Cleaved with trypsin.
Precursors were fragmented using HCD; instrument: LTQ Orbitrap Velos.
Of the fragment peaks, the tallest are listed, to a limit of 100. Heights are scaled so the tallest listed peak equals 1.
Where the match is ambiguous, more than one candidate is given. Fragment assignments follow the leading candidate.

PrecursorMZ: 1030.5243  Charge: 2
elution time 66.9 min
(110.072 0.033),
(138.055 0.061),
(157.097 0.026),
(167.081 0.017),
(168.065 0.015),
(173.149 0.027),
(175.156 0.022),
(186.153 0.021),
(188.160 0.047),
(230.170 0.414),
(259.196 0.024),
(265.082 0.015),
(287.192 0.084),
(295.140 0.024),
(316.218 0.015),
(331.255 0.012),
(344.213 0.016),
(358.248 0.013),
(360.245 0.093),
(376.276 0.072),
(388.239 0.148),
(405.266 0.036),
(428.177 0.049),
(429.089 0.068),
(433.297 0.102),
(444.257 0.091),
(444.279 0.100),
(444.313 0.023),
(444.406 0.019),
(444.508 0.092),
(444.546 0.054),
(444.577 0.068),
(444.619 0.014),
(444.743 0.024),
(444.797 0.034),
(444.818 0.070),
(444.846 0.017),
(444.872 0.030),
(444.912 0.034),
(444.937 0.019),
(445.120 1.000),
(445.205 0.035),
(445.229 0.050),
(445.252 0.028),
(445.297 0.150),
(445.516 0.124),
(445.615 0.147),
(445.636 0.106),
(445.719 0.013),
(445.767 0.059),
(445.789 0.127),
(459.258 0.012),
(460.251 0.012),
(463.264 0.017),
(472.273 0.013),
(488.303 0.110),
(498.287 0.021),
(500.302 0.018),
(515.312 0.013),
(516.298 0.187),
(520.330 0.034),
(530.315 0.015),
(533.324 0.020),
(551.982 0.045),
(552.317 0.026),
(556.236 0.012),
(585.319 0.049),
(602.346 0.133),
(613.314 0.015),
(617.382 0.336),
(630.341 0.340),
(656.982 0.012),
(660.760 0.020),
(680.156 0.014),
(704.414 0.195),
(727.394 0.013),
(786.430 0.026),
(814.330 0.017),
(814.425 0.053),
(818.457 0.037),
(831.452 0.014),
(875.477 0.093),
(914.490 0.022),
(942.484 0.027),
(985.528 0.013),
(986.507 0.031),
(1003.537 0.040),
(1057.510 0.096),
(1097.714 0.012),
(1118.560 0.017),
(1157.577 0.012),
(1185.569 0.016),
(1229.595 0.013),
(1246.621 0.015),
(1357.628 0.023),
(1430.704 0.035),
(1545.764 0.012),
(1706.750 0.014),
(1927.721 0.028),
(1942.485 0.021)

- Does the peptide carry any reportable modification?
  Reportable modification: yes; a TMT 6/10/11-plex tag on the N-terminus and a TMT 6/10/11-plex tag on K16.

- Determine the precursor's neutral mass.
  Applying (m/z − 1.00728) × 2 yields 2059.034 Da.

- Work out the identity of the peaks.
  * 230.170 = cleaved tag
* 259.196 = a1
* 287.192 = b1
* 360.245 = a2
* 376.276 = y1
* 388.239 = b2
* 428.177 = internal-PSQD
* 433.297 = y2
* 488.303 = a3
* 498.287 = b3-H2O
* 516.298 = b3
* 520.330 = y3
* 556.236 = internal-PSQDQ
* 602.346 = a4
* 613.314 = b4-NH3
* 617.382 = y4
* 630.341 = b4
* 704.414 = y5
* 727.394 = b5
* 786.430 = a6
* 814.425 = b6
* 818.457 = y6
* 875.477 = y7
* 914.490 = a7
* 942.484 = b7
* 985.528 = y8-H2O
* 986.507 = y8-NH3
* 1003.537 = y8
* 1057.510 = b8
* 1118.560 = y9
* 1157.577 = a9
* 1185.569 = b9
* 1229.595 = y10-NH3
* 1246.621 = y10
* 1430.704 = y12

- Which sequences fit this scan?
  [TMT6plex]-GTQNPSQDQGNSPSGK[TMT6plex] (0.99)

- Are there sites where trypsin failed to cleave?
  No missed sites.

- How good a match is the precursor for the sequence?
  With a calculated m/z of 1030.5241, the error comes to +0.2 ppm.